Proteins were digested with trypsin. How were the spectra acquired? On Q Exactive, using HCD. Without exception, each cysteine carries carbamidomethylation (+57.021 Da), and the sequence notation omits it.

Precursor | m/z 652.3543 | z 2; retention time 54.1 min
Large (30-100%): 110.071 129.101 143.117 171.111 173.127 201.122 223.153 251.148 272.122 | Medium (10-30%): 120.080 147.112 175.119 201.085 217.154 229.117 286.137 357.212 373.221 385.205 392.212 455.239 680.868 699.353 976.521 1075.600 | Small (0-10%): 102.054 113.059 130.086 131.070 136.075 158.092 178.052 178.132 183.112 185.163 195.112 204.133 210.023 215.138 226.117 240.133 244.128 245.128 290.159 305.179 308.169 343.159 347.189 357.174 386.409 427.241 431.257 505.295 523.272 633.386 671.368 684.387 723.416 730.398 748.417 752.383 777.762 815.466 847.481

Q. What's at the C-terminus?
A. Residue: lysine (K).

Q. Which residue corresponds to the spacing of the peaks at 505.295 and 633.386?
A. gap=128.091; residue=lysine (K); residue mass=128.095

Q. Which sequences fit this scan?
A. DIVEVDKISTGK (prob. 0.99)

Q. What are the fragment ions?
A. 102.054 = immonium E; 129.101 = y1-H2O; 130.086 = y1-NH3; 147.112 = y1; 201.122 = a2; 204.133 = y2; 229.117 = b2; 305.179 = y3; 392.212 = y4; 505.295 = y5; 633.386 = y6; 730.398 = y7-H2O; 748.417 = y7; 847.481 = y8; 976.521 = y9; 1075.600 = y10

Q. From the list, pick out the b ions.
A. b2.

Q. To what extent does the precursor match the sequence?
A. Using the theoretical m/z of 652.3588, one obtains an error of -6.9 ppm.

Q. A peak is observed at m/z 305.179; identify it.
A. The ion y3 gives the peak at m/z 305.179; it corresponds to the last 3 residues (TGK), charge 1+.